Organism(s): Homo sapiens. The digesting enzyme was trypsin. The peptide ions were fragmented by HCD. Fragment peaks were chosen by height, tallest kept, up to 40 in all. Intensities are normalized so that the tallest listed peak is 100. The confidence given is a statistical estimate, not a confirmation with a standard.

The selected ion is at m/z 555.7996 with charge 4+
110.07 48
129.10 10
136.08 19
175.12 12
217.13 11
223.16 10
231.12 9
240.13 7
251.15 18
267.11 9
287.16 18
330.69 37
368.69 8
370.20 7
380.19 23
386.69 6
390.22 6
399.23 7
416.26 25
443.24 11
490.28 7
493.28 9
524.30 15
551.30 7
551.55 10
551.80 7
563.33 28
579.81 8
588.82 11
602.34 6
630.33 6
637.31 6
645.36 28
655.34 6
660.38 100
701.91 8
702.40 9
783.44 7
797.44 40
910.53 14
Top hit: EKHLM[Oxidation]YLLEHLHPFLQR
Match probability: 99%
Modifications: oxidation on M5
Monoisotopic mass: 2219.1674 Da
Share of listed intensity explained: 84%
Backbone bonds with an ion: 11 of 16
Protein: Beta-1,4-galactosyltransferase 4 (B4GALT4, O60513)
Location: 134-150
Observed mass: 2219.169 Da
Fragment ions:
* 175.12 = y1
* 416.26 = y3
* 563.33 = y4
* 660.38 = y5
* 330.69 = y5²⁺
* 797.44 = y6
* 399.23 = y6²⁺
* 910.53 = y7
* 524.30 = y8²⁺
* 588.82 = y9²⁺
* 645.36 = y10²⁺
* 701.91 = y11²⁺
* 783.44 = y12²⁺
* 579.81 = y9-H2O²⁺
* 240.13 = b2-H2O
* 490.28 = b4-H2O
* 637.31 = b5-H2O
* 551.30 = prec-H2O⁴⁺
* 551.55 = prec-NH3⁴⁺
* 223.16 = internal HL-CO
* 251.15 = internal HL
* 267.11 = internal EH
* 380.19 = internal LEH
* 493.28 = internal LLEH
* 110.07 = immonium H
* 136.08 = immonium Y
* 551.80 = prec-NH3⁴⁺ isotope
* 702.40 = y11²⁺ isotope